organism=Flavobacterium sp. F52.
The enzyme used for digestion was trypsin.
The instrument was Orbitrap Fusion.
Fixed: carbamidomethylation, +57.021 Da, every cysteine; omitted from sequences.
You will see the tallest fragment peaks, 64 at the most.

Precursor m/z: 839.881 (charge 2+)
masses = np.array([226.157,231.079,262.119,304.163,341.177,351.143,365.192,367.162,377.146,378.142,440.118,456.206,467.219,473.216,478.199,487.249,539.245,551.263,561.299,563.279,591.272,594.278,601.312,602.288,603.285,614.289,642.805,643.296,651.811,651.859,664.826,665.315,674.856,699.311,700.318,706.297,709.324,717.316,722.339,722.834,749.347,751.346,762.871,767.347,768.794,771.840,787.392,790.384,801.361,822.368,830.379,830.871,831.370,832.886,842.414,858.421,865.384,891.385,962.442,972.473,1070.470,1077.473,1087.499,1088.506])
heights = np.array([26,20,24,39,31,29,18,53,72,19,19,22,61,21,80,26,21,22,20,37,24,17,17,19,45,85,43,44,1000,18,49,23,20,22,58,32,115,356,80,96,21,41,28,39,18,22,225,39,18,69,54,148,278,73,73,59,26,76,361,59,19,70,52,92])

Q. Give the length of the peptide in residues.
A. It contains 13 residues.

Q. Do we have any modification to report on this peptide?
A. No, nothing to report.

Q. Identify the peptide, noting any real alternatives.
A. FNDPKDPNHFYER
Certainty: 99%

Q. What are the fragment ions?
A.
* 262.119 = b2
* 304.163 = y2
* 377.146 = b3
* 456.206 = int. DPKD
* 467.219 = y3
* 473.216 = y7-NH3^2+
* 539.245 = y8^2+
* 594.278 = y9-H2O^2+
* 602.288 = b5
* 603.285 = y9^2+
* 614.289 = y4
* 642.805 = y10-H2O^2+
* 643.296 = y10-NH3^2+
* 651.811 = y10^2+
* 699.311 = b6-H2O
* 700.318 = y11-H2O^2+
* 709.324 = y11^2+
* 717.316 = b6
* 751.346 = y5
* 830.871 = prec-H2O^2+
* 831.370 = prec-NH3^2+
* 865.384 = y6
* 962.442 = y7
* 1077.473 = y8

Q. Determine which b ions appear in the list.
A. b2, b3, b5 and b6.

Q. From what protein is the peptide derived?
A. Peptidase M28 (NU08_0450, A0A444W5E4, Flavobacterium anhuiense), residues 261 to 273; it is shared, with other genes numbering 1.